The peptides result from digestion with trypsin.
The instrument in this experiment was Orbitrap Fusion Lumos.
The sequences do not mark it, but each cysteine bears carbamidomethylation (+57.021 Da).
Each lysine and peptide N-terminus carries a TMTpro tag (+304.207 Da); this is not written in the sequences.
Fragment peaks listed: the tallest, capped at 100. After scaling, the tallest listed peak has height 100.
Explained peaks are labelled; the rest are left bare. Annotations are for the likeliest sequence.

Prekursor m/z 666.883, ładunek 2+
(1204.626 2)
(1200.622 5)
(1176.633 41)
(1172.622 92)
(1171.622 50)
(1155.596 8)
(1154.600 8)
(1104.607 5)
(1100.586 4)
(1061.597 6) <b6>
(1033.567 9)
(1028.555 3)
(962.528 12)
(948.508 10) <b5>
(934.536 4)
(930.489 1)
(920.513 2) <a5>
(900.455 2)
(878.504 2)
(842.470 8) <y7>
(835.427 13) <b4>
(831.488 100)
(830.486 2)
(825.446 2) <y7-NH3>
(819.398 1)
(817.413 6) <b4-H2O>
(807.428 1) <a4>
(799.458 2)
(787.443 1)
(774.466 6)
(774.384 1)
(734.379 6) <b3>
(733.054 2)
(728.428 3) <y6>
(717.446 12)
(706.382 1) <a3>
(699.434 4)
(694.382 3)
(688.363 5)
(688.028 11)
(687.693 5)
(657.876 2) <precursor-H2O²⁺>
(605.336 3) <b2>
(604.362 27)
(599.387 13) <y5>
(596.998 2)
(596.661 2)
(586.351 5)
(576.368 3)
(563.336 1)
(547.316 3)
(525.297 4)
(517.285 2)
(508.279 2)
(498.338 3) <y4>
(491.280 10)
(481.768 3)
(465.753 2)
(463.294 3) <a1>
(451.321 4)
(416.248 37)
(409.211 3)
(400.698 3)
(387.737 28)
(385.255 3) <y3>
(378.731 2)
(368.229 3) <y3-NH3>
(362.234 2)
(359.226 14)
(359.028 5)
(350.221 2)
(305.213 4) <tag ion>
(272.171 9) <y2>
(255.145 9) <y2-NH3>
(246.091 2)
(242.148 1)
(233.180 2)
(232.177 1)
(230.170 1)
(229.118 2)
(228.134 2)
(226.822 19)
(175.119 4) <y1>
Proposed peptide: WNETILPR, probability 0.99
Modifications: only the fixed ones
Calculated monoisotopic mass: 1331.7522 Da
Intensity explained: 16%
Bonds covered: 7 of 7
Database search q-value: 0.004
Stretches of unproven order: none